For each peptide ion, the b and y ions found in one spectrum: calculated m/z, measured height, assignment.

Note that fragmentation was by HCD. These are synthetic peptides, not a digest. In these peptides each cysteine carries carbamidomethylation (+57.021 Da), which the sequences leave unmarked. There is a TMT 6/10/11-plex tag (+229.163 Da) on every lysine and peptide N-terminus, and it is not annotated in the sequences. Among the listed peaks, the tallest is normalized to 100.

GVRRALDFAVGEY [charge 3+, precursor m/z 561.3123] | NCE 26
(182.0812,46) = y1
(311.1237,3) = y2
(368.1452,5) = y3
(441.7954,2) = b6 2+
(467.2137,6) = y4
(499.3088,100) = b7 2+
(572.8431,5) = b8 2+
(608.3616,27) = b9 2+
(657.8958,35) = b10 2+
(685.3192,13) = y6
(686.4066,24) = b11 2+
(750.9279,87) = b12 2+

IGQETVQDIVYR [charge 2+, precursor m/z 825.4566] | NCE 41
(175.1190,71) = y1
(338.1823,17) = y2
(343.2543,37) = b1
(400.2757,23) = b2
(437.2507,13) = y3
(528.3343,27) = b3
(550.3348,100) = y4
(657.3769,36) = b4
(665.3617,9) = y5
(758.4246,45) = b5
(793.4203,8) = y6
(857.4930,21) = b6
(892.4887,6) = y7
(985.5516,7) = b7
(993.5364,16) = y8
(1100.5785,53) = b8
(1122.5790,7) = y9
(1213.6626,5) = b9
(1250.6376,3) = y10
(1307.6591,23) = y11

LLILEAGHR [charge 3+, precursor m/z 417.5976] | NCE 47
(156.5926,4) = y2 2+
(175.1190,31) = y1
(185.1033,3) = y3 2+
(312.1779,3) = y2
(343.2543,100) = b1
(369.1993,11) = y3
(440.2365,20) = y4
(456.3383,85) = b2
(569.2791,8) = y5
(569.4224,19) = b3
(682.3631,3) = y6
(682.5065,2) = b4